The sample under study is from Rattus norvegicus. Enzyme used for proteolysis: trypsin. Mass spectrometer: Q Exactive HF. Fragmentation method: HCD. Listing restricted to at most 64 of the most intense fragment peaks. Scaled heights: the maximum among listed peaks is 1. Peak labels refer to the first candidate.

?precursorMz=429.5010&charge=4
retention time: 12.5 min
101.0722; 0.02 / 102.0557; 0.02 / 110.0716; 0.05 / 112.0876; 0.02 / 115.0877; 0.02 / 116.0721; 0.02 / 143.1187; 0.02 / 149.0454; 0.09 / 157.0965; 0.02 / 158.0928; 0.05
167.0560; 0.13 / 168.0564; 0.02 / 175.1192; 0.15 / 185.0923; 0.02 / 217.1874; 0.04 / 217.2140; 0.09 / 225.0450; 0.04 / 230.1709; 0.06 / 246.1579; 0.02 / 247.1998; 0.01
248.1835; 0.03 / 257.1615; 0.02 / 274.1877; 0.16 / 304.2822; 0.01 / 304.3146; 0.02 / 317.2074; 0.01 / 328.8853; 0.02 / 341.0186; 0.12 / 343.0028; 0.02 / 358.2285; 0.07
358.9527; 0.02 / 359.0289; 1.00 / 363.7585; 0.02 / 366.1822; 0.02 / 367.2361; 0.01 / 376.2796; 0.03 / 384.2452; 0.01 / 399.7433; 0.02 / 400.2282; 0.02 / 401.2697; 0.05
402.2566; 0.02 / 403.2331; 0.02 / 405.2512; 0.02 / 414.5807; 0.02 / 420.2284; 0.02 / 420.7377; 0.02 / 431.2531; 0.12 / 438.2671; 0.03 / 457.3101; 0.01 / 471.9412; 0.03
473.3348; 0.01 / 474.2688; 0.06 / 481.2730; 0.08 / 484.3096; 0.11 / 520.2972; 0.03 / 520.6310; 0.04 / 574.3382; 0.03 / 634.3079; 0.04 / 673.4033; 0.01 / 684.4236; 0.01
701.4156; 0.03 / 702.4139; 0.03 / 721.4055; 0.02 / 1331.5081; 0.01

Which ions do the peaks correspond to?
y1 (175.1192), y2 (274.1877), y3 (403.2331), y4 (474.2688), y5 (634.3079), y6(2+) (366.1822), b5(3+) (328.8853), b7(3+) (414.5807), b9(2+) (721.4055), b9(3+) (481.2730), y1-17 (158.0928), y2-17 (257.1615), b2-17(2+) (363.7585), b5-17(2+) (484.3096), E immonium (102.0557), R-17 immonium (112.0876), intact tag (230.1709)

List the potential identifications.
[TMT6plex]-RK[TMT6plex]PSGPC[Carbamidomethyl]AEVR
ID confidence: almost certain, 99%

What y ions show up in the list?
y1, y2, y3, y4, y5 and y6.

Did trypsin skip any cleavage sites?
1 skipped, after R1.

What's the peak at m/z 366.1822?
The ion at m/z 366.1822 is y6(2+), corresponding to the last 6 residues (PCAEVR), charge 2+.

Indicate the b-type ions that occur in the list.
b5, b7 and b9.